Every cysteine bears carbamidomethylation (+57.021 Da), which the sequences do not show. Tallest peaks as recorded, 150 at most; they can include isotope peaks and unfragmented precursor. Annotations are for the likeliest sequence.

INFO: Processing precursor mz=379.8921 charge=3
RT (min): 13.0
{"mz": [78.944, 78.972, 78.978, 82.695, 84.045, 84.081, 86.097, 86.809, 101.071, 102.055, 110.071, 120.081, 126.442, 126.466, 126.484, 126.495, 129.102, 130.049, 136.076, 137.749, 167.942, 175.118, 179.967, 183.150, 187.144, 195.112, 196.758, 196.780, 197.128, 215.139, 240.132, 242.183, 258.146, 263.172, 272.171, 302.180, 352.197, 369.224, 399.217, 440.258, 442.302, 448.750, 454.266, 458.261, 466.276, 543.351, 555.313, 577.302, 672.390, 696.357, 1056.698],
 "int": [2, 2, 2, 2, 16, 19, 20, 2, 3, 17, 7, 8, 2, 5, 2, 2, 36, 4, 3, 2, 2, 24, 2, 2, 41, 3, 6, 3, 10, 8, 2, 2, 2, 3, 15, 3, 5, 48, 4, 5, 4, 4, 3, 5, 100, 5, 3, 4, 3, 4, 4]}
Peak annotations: y1 (175.12), y2 (272.17), y3 (369.22), y4 (466.28), b2 (215.14), b4 (442.30), b5 (543.35), b6 (672.39), y3-NH3 (352.20), y5-H2O (577.30), b2-H2O (197.13), b5-H2O(2+) (263.17), a2 (187.14), internal PP (195.11), internal KVTE (458.26), immonium E-H2O (84.05), immonium K-NH3 (84.08), immonium L/I (86.10), immonium E (102.06)
Candidates, best first:
1. TIKVTEPPPR (confidence 99%)
Mods: none
Calculated monoisotopic mass: 1136.6554 Da
Cleavages seen: 7 of 9
From protein: Probable electron transfer flavoprotein subunit beta (SMACR_04787, A0A8S9A5B2)
Location: 290-299
Protein's organism: Sordaria macrospora
Precursor neutral mass: 1136.654 Da

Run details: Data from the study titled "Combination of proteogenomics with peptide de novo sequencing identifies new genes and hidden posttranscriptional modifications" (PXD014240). In terms of species, the sample is from Sordaria macrospora. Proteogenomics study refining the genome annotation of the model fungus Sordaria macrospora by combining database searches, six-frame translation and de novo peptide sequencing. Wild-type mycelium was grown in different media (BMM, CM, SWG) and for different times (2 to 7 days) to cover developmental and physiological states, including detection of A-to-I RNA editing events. Sample conditions: strain: R19027 (wild type); genotype: wild type; genome: PRJNA391581; material: mycelium; time: 7 days; medium: BMM liquid medium; method: trypsin digestion, pH 8. Protease used: trypsin.